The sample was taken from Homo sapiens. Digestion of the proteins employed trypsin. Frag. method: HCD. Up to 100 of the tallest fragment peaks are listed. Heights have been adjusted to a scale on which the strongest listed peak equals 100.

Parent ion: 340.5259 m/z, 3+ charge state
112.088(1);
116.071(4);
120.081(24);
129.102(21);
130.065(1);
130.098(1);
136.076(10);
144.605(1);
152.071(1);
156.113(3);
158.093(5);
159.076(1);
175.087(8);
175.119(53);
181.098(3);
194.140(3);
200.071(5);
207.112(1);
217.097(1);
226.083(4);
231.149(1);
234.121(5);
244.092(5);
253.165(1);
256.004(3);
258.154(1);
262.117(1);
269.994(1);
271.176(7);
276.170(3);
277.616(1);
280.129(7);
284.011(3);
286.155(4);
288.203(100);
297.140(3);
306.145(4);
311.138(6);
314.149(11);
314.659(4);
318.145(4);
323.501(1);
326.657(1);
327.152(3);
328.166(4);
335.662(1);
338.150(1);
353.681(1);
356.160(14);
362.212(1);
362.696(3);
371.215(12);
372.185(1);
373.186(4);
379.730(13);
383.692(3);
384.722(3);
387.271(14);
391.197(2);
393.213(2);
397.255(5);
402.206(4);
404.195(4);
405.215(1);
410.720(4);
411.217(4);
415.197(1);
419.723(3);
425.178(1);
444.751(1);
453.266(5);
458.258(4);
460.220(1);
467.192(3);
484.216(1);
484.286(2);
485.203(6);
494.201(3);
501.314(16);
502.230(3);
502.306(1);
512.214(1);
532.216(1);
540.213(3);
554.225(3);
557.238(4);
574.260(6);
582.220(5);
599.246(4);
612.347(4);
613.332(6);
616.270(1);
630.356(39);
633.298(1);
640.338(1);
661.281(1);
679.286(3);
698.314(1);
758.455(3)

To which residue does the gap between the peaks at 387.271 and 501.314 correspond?
That is a gap of 114.043, so it matches asparagine (N) (residue mass 114.043).

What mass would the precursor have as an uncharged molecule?
1018.556 Da, which is the difference m/z − 1.00728 multiplied by 3.

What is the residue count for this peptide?
Residue count: 8.

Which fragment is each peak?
{"y1 +R": 175.119, "y2 +I": 288.203, "y2++": 144.605, "y3 +V": 387.271, "y3++": 194.140, "y4 +N": 501.314, "y5 +E": 630.356, "y6 +K": 758.455, "y6++": 379.730, "y7++ +F": 453.266, "b2 +NF": 262.117, "b5 +KEN": 633.298, "y1-NH3": 158.093, "y2-NH3": 271.176, "y4-NH3": 484.286, "y5-H2O": 612.347, "y5-NH3": 613.332, "y6-NH3++": 371.215, "y7-NH3++": 444.751, "b3-NH3": 373.186, "b4-NH3": 502.230, "b5-NH3": 616.270, "a2": 234.121, "int EN-H2O": 226.083, "int EN": 244.092, "int FK": 276.170, "int KEN": 372.185, "int FKE": 405.215, "Imm-R-NH3": 112.088, "Imm-F": 120.081}

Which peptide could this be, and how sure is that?
  NFKENVIR 99%

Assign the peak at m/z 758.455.
Assignment for m/z 758.455: y6, i.e. the last 6 residues (KENVIR), charge 1+.

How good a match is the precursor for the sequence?
theoretical_mz=340.5259; error=-0.1 ppm.

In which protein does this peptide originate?
Mitochondrial disaggregase (CLPB, Q9H078), residues 539 to 546.